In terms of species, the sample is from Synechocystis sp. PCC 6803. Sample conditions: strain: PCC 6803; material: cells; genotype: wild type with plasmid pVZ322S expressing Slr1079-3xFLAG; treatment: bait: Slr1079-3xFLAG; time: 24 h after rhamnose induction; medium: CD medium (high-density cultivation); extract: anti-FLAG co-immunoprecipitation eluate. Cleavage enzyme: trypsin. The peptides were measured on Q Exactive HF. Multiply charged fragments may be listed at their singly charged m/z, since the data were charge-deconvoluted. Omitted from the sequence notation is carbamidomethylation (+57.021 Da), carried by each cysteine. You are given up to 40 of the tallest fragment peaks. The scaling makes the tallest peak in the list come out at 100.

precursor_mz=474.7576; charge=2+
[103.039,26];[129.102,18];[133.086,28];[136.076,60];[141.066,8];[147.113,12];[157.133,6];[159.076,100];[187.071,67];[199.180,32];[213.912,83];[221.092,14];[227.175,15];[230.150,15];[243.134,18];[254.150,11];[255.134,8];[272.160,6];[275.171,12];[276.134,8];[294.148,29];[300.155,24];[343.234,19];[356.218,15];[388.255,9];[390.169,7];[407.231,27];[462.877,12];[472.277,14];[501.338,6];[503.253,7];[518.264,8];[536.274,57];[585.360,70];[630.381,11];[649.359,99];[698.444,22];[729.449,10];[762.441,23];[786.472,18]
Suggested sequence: DAILELM(+15.99)K
Confidence: very high, 99%
Mods: oxidation on M7
Molecular formula: C41H73N9O14S
Precursor mass error: +0.9 ppm
Explained intensity: 68%
Cleavages seen: 6 of 7
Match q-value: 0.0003
Source protein: Elongation factor Tu (tuf, P74227)
Protein's organism: Synechocystis sp.
Order taken from the database: D1-A2
Fragment matches: 147.113 (y1) | 294.148 (y2) | 407.231 (y3) | 536.274 (y4) | 649.359 (y5) | 762.441 (y6) | 187.071 (b2) | 300.155 (b3) | 129.102 (y1-H2O) | 230.150 (y2-CH4SO) | 343.234 (y3-CH4SO) | 472.277 (y4-CH4SO) | 518.264 (y4-H2O) | 585.360 (y5-CH4SO) | 698.444 (y6-CH4SO) | 159.076 (a2) | 272.160 (a3) | 199.180 (int(IL-CO)) | 227.175 (int(IL)) | 243.134 (int(LE)) | 356.218 (int(ILE)) | 390.169 (int(ELM(+15.99))) | 503.253 (int(LELM(+15.99)))